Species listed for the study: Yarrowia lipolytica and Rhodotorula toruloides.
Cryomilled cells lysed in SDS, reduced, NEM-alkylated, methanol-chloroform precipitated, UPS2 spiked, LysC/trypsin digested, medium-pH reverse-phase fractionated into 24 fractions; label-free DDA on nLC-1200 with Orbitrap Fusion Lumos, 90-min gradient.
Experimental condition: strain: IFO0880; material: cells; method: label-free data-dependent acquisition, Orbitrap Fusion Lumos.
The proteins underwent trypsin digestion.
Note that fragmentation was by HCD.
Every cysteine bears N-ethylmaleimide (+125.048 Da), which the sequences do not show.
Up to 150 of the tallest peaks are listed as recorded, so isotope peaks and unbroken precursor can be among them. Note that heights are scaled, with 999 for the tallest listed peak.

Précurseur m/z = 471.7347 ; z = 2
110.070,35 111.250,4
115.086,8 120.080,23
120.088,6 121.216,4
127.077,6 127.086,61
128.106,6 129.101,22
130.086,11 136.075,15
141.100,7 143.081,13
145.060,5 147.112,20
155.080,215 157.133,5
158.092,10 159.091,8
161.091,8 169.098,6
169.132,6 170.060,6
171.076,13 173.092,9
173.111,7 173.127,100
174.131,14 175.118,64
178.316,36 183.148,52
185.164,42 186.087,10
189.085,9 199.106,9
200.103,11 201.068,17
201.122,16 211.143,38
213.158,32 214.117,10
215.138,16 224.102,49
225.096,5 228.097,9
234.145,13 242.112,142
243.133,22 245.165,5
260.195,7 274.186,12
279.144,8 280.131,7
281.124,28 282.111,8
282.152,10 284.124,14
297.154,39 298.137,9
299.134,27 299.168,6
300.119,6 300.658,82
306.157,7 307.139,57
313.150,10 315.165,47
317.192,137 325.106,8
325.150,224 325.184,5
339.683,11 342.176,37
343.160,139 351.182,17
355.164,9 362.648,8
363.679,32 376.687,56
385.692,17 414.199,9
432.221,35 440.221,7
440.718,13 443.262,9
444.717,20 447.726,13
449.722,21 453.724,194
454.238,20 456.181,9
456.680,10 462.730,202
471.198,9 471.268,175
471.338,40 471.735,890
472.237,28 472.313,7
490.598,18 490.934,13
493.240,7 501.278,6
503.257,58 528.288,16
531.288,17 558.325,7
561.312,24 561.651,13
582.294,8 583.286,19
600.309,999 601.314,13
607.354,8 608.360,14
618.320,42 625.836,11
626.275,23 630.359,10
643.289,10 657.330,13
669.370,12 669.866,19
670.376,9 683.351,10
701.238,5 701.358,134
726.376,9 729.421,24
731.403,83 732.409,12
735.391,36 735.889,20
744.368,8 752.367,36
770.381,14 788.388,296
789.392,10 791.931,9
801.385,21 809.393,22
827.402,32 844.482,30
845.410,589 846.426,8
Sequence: PGSTPADAAR [99%]
Formula: C38H63N13O15
Calculated mass: 941.4567 Da
Mass error: -1.9 ppm
Bonds covered: 8 of 9
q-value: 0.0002
Observed mass: 941.455 Da
Specificity: one end was not made by the enzyme
Residues whose order the peaks leave open: none
Ion assignments:
115.086 → internal AA-CO
127.086 → a2
141.100 → internal PA-CO
143.081 → internal AA
145.060 → internal GS
155.080 → b2
158.092 → y1-NH3
161.091 → internal ST-CO
169.098 → internal PA
171.076 → internal ST-H2O
175.118 → y1
189.085 → internal ST
199.106 → internal TP
214.117 → a3
224.102 → b3-H2O
242.112 → b3
284.124 → internal PAD
300.658 → y6^2
315.165 → a4
317.192 → y3
325.150 → b4-H2O
342.176 → y7-H2O^2
343.160 → b4
351.182 → y7^2
385.692 → y8-H2O^2
414.199 → y9-H2O^2
432.221 → y4
462.730 → prec-H2O^2
471.735 → prec^2
472.237 → prec^2 13C
493.240 → b6-H2O
503.257 → y5
582.294 → y6-H2O
583.286 → y6-NH3
600.309 → y6
601.314 → y6 13C
626.275 → b7
683.351 → y7-H2O
701.358 → y7
770.381 → y8-H2O
788.388 → y8
789.392 → y8 13C
827.402 → y9-H2O
845.410 → y9